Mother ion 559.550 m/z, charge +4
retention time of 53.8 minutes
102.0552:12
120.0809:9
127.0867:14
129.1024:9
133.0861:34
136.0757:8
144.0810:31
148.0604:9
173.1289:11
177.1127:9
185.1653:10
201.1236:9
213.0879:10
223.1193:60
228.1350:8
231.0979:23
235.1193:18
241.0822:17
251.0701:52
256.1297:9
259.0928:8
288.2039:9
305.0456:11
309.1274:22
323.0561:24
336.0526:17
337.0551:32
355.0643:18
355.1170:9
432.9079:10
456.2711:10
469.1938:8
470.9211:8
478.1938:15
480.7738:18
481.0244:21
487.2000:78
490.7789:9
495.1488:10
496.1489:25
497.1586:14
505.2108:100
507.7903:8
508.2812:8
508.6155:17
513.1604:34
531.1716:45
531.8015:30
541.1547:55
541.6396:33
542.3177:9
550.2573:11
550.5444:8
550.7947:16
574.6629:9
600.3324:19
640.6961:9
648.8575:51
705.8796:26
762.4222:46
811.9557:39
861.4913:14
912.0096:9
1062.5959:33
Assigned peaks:
288.2039 → y2 +IR
1062.5959 → y9
531.8015 → y9++
600.3324 → y10++ +H
648.8575 → y11++ +P
432.9079 → y11+++
705.8796 → y12++ +N
470.9211 → y12+++
762.4222 → y13++ +L
508.6155 → y13+++
811.9557 → y14++ +V
541.6396 → y14+++
861.4913 → y15++ +V
574.6629 → y15+++
912.0096 → y16++ +T
640.6961 → y17+++ +P
480.7738 → y17++++
259.0928 → b2 +EE
241.0822 → b2-H2O
102.0552 → a1
231.0979 → a2
256.1297 → int. GPT
136.0757 → Y immonium
481.0244 → y17++++ iso1
Best candidate: EEGPTVVLNPHPSLGYKEIR (0.99)
Modifications: none
Elemental formula: C100H159N27O31
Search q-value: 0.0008
From protein: Chromogranin-A (CHGA, P10645)
Protein positions: 247-266
Taxon: Homo sapiens
Measured neutral mass: 2234.171 Da
Residues whose order the peaks leave open: P12-E18, I19-R20

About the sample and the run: Species sampled: Homo sapiens. Recorded for this sample: genotype: wild type. The peptides were analyzed without enzymatic digestion. Mass spectrometer used: Orbitrap Exploris 480.